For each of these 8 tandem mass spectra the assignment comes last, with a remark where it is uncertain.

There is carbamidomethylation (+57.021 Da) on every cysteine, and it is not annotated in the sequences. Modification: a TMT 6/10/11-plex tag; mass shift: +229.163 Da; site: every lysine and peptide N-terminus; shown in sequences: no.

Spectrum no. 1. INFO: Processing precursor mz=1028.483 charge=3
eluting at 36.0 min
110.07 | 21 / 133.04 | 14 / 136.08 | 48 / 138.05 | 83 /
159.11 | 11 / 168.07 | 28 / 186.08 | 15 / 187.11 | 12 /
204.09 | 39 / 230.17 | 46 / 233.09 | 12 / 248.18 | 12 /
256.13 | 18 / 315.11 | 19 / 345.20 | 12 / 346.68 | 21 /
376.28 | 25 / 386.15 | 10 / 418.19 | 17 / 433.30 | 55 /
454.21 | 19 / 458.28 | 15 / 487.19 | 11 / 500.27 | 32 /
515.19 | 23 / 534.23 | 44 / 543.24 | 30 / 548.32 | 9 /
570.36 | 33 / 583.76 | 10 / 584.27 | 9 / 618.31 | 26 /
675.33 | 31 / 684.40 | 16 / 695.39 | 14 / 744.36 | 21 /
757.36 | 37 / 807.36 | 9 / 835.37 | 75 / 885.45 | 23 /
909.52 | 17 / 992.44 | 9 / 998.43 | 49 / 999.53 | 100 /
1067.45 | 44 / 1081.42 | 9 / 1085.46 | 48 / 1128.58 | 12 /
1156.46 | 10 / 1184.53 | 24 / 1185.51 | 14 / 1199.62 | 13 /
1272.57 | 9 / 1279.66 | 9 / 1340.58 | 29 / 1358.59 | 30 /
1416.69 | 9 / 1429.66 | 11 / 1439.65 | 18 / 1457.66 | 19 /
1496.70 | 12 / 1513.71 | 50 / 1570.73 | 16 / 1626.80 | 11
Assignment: DLCGCYSVSSVLPGCAEPW(diox)NHGK
Confidence: probable
Alternative assignments: none close
Molecular formula: C126[13C]8H205N33[15N]2O42S3
Calculated mass: 3082.4353 Da
Explained intensity: 68%
Taxon: Homo sapiens
Peak assignments:
- 110.07: imm(H)
- 133.04: imm(C(cam))
- 136.08: imm(Y)
- 159.11: int SV-CO
- 187.11: int SV
- 230.17: whole tag
- 315.11: int PGC
- 345.20: b1
- 376.28: y1
- 386.15: int PGCA
- 433.30: y2
- 458.28: b2
- 500.27: y6++
- 515.19: int PGCAE
- 570.36: y3
- 618.31: b3
- 675.33: b4
- 684.40: y4
- 757.36: y11++
- 835.37: b5
- 885.45: y5-NH3
- 998.43: b6
- 999.53: y6
- 1067.45: b7-H2O
- 1085.46: b7
- 1128.58: y7
- 1184.53: b8
- 1199.62: y8
- 1340.58: b10-H2O
- 1358.59: b10
- 1429.66: a11
- 1439.65: b11-H2O
- 1457.66: b11
- 1496.70: y11-NH3
- 1513.71: y11
- 1570.73: b12
- 1626.80: y12

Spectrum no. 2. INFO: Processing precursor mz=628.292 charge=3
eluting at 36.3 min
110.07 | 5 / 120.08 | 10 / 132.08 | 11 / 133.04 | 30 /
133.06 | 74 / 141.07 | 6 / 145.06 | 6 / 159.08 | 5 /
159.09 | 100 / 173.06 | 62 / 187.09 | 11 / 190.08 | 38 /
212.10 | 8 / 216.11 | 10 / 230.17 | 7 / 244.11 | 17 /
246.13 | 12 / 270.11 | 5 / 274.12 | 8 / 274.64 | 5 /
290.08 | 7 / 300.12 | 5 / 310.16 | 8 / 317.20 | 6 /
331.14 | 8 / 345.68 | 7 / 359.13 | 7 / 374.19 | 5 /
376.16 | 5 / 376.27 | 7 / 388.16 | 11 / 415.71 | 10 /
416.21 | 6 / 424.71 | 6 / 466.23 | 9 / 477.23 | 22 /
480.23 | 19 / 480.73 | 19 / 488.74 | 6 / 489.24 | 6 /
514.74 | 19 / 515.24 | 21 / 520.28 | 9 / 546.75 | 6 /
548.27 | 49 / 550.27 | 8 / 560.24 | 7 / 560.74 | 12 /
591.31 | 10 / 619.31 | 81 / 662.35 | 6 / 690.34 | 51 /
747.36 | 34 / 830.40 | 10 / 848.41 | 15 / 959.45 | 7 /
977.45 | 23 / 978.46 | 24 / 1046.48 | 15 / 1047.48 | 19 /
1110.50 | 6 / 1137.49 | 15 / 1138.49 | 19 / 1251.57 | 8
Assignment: SCAAAGTECLISGWGN
Confidence: secure
Alternative assignments: none close
Molecular formula: C75[13C]4H124N21[15N]O27S2
Calculated mass: 1881.8552 Da
Explained intensity: 72%
Taxon: Sus scrofa
Peak assignments:
- 133.04: imm(C(cam))
- 133.06: y1
- 141.07: int GT-H2O
- 145.06: int SG
- 159.08: int GT
- 159.09: imm(W)
- 173.06: y2-NH3
- 190.08: y2
- 216.11: int GW-CO
- 230.17: whole tag
- 244.11: int GW
- 246.13: int CL-CO
- 274.12: int CL
- 290.08: int EC
- 317.20: b1
- 331.14: int SGW
- 359.13: y3-NH3
- 376.16: y3
- 388.16: int SGWG
- 477.23: b2
- 548.27: b3
- 591.31: a4
- 619.31: b4
- 662.35: a5
- 690.34: b5
- 747.36: b6
- 830.40: b7-H2O
- 848.41: b7
- 959.45: b8-H2O
- 977.45: b8
- 978.46: b8 iso1
- 1137.49: b9
- 1138.49: b9 iso1

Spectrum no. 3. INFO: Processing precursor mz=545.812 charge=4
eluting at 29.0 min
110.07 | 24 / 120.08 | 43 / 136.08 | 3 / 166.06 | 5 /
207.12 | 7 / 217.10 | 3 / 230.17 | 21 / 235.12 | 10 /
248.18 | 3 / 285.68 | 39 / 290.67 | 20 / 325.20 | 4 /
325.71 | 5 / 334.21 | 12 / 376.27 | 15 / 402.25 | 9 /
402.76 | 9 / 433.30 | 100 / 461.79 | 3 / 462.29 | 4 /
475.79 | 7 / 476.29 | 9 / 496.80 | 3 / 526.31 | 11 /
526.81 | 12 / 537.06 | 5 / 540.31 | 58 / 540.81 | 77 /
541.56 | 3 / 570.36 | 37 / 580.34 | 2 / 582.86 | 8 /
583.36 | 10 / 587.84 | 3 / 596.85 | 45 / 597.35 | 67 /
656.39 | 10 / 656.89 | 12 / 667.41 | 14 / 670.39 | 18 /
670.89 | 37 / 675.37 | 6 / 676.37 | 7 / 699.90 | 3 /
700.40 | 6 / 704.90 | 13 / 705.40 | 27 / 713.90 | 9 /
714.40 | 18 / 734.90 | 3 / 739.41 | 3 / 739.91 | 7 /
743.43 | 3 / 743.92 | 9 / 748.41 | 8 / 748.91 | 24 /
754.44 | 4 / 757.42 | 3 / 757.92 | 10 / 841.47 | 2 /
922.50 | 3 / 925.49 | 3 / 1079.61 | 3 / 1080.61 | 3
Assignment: SKEFQ(deam)LFSSPHGK
Confidence: secure
Alternative assignments: none close
Molecular formula: C92[13C]12H161N20[15N]3O27
Calculated mass: 2179.2246 Da
Explained intensity: 68%
Taxon: Homo sapiens
Peak assignments:
- 110.07: imm(H)
- 120.08: imm(F)
- 207.12: int PH-CO
- 230.17: whole tag
- 235.12: int PH
- 285.68: y3++
- 334.21: y4++
- 376.27: y1
- 402.25: b3++
- 433.30: y2
- 475.79: b4++
- 540.31: b5++
- 540.81: b5++ iso1
- 541.56: precursor-NH3++++
- 570.36: y3
- 587.84: b6-H2O++
- 596.85: b6++
- 597.35: b6++ iso1
- 667.41: y4
- 670.39: b7++
- 704.90: b8-H2O++
- 713.90: b8++
- 748.41: b9-H2O++
- 754.44: y5
- 757.42: b9++
- 841.47: y6
- 1079.61: b5
- 1080.61: b5 iso1

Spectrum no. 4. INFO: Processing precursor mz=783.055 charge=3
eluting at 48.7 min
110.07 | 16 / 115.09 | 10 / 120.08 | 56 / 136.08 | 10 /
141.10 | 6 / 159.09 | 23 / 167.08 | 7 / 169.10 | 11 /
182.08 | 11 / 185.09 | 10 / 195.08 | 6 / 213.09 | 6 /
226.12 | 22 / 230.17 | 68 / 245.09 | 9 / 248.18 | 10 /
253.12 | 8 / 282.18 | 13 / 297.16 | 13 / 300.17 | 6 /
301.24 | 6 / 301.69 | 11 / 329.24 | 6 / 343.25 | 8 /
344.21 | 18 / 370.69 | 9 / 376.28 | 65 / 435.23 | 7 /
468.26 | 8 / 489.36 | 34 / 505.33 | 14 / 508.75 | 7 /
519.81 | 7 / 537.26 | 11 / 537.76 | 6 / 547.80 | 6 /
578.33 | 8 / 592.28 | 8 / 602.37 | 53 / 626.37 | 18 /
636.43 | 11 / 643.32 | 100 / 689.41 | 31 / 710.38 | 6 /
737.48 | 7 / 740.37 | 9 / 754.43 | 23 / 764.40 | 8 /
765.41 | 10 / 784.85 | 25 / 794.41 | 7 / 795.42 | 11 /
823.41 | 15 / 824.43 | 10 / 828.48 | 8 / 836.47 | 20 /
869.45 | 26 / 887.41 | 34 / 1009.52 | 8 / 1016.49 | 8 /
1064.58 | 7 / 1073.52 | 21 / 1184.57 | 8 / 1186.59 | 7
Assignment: NPSDPM(ox)PQAPALWIETTAY
Confidence: favoured
Alternative assignments: none close
Peak assignments:
- 136.08: imm(Y)
- 159.09: imm(W)
- 182.08: y1
- 230.17: whole tag
- 253.12: y2
- 282.18: int PAL
- 297.16: int PQA
- 344.21: b1
- 468.26: int PALW
- 578.33: int PQAPAL
- 643.32: b4
- 710.38: int PALWIE
- 740.37: b5
- 823.41: b6-CH4SO
- 887.41: b6

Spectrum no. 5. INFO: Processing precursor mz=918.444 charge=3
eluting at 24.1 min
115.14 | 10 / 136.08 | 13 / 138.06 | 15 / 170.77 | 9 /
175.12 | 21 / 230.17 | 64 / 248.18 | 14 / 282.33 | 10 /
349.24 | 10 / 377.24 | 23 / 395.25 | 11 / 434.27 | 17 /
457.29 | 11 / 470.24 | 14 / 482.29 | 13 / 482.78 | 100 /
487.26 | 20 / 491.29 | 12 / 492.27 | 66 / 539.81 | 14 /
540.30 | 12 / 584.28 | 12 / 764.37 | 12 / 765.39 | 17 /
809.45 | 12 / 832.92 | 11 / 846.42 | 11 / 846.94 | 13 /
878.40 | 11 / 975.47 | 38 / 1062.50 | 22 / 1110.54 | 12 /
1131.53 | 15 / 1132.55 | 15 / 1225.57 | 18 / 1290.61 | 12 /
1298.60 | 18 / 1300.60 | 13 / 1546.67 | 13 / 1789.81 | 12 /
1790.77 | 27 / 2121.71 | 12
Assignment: FN(deam)KN(deam)NEGTYYSPNYNPQSR
Confidence: favoured
Alternative assignments: FN(deam)KNN(deam)EGTYYSPNYNPQSR (outside chance); FNKN(deam)N(deam)EGTYYSPNYNPQSR (outside chance)
Taxon: Homo sapiens
Peak assignments under the best match:
- 136.08: imm(Y)
- 175.12: y1
- 230.17: whole tag
- 349.24: a1
- 377.24: b1
- 470.24: y4-NH3
- 482.78: b4++
- 487.26: y4
- 492.27: b2
- 539.81: b5++
- 584.28: y5-NH3
- 764.37: y6
- 846.42: b10++
- 878.40: y7
- 975.47: y8
- 1062.50: y9
- 1131.53: y17++
- 1225.57: y10
- 1546.67: y13
- 1789.81: y15

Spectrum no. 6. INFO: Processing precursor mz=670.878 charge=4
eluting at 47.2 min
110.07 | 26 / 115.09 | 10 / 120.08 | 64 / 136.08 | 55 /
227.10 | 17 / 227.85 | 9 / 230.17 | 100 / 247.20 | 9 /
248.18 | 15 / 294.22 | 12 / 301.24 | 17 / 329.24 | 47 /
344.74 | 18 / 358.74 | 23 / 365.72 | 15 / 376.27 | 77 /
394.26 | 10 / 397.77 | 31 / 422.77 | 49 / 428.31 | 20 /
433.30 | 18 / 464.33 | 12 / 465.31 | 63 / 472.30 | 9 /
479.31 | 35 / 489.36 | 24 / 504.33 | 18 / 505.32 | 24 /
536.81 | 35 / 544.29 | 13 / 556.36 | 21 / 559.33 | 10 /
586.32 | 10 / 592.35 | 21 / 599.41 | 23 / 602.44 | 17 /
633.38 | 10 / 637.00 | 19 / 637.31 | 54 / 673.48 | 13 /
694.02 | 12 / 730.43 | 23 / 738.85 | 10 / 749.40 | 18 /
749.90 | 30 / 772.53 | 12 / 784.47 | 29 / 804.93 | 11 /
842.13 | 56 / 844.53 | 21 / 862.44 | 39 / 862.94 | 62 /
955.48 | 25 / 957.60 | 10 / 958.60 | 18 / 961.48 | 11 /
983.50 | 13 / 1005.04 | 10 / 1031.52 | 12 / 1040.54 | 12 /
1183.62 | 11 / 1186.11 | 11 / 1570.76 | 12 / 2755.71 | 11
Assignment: KEAGIPEFYDYDVALIK plus a sodium ion in place of a proton (+21.982 Da), site not determined
Confidence: probable
Alternative assignments: none close
Taxon: Homo sapiens
Peak assignments:
- 120.08: imm(F)
- 136.08: imm(Y)
- 230.17: whole tag
- 294.22: b1++
- 358.74: b2++
- 376.27: y1
- 394.26: b3++
- 422.77: b4++
- 479.31: b5++
- 489.36: y2
- 536.81: y7++
- 592.35: b7++
- 602.44: y3
- 673.48: y4
- 749.40: y10++
- 749.90: y10++ iso1
- 804.93: b10++
- 844.53: b4
- 862.44: y12++
- 862.94: y12++ iso1
- 957.60: b5
- 1031.52: b14-NH3++

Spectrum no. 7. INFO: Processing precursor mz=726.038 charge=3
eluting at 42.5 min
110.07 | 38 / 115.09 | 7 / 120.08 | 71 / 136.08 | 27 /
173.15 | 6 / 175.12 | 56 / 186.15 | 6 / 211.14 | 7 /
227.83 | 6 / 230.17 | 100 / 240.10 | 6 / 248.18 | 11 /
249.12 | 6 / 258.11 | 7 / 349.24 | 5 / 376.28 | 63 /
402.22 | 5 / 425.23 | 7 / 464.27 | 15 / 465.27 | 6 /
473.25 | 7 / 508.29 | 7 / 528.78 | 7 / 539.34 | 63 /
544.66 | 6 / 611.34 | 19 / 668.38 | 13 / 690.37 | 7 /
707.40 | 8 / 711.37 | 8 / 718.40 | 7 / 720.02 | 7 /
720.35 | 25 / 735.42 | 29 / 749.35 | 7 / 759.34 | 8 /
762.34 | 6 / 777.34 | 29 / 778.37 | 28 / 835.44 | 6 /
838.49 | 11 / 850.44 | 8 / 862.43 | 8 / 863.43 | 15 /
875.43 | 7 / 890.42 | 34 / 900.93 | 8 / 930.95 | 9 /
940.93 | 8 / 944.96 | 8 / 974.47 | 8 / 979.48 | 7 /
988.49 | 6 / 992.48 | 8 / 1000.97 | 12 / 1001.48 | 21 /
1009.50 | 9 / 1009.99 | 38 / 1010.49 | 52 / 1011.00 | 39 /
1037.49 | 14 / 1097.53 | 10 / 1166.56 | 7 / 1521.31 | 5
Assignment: FSFHTNVLEDNIGYLR with a sodium ion in place of a proton (+21.982 Da); the site is not settled
Confidence: probable
Alternative assignments: none close
Taxon: Homo sapiens
Peak assignments:
- 110.07: imm(H)
- 120.08: imm(F)
- 136.08: imm(Y)
- 175.12: y1
- 230.17: whole tag
- 349.24: a1
- 425.23: b5++
- 464.27: b2
- 473.25: b6-H2O++
- 508.29: y4
- 611.34: b3
- 718.40: y6-NH3
- 720.02: precursor-H2O+++
- 720.35: precursor-NH3+++
- 735.42: y6
- 778.37: b11++
- 850.44: y7
- 863.43: b13++
- 944.96: b14++
- 992.48: b15-H2O++
- 1001.48: y8
- 1097.53: y9-NH3

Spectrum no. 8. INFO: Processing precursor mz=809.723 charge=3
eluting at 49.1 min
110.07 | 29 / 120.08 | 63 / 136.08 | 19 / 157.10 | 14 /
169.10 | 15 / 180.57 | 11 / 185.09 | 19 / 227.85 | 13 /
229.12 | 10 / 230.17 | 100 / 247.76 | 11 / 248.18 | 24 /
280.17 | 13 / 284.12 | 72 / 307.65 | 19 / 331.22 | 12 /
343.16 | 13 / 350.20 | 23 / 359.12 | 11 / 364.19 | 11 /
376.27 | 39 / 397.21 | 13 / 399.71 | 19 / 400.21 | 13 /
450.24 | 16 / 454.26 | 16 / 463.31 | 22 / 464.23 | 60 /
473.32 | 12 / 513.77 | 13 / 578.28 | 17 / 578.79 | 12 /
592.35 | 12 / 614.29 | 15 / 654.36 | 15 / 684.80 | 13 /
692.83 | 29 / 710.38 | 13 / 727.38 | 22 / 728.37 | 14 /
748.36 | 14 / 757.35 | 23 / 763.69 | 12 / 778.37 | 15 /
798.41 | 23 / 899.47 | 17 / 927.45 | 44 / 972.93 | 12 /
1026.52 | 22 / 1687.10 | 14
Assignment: SHCIAEVENDEMPADLPSLA
Confidence: favoured
Alternative assignments: none close
Peak assignments:
- 110.07: imm(H)
- 230.17: whole tag
- 284.12: int PAD
- 307.65: b3++
- 343.16: int VEN
- 359.12: int END
- 364.19: b4++
- 399.71: b5++
- 454.26: b2
- 464.23: b6++
- 513.77: b7++
- 578.28: b8++
- 614.29: b3
- 692.83: b10++
- 727.38: b4
- 757.35: b11++
- 798.41: b5
- 927.45: b6
- 1026.52: b7

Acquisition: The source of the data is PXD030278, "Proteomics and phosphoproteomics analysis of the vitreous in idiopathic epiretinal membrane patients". Source species: Homo sapiens. Sample details: material: vitreous humor. Peptides were produced with trypsin as the protease. Spectra were recorded on Orbitrap Exploris 480 using HCD fragmentation.